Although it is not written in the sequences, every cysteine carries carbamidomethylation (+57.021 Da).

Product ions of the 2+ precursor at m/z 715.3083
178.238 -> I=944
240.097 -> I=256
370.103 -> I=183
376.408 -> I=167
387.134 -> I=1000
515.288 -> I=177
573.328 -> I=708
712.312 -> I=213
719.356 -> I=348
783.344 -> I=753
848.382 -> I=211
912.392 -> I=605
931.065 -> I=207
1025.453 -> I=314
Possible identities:
  EQM(+15.99)LEAQDM(+15.99)FR (0.90)
PTMs: oxidation on M3 and oxidation on M9 | Calculated mass: 1428.6014 Da | Matched intensity: 52% | Cleavages seen: 4 of 10 | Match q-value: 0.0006 | Precursor neutral mass: 1428.602 Da | Order not shown by the fragments: E1-M3, Q7-R11
Fragment annotation: b(2)-H2O (240.097), b(3)-H2O (387.134), y(5) (712.312), y(6) (783.344), y(7) (912.392), y(8) (1025.453)

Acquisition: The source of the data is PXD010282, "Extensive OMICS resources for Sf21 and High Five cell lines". The study covers Spodoptera frugiperda and Trichoplusia ni. Sample conditions: strain: High Five; material: cells; extract: tryptic peptides, high pH reversed-phase prefractionated; method: MaxQuant Andromeda peak list, HCD FTMS. The enzyme used for digestion was trypsin. The software merged each recognised isotope cluster into one peak at charge 1.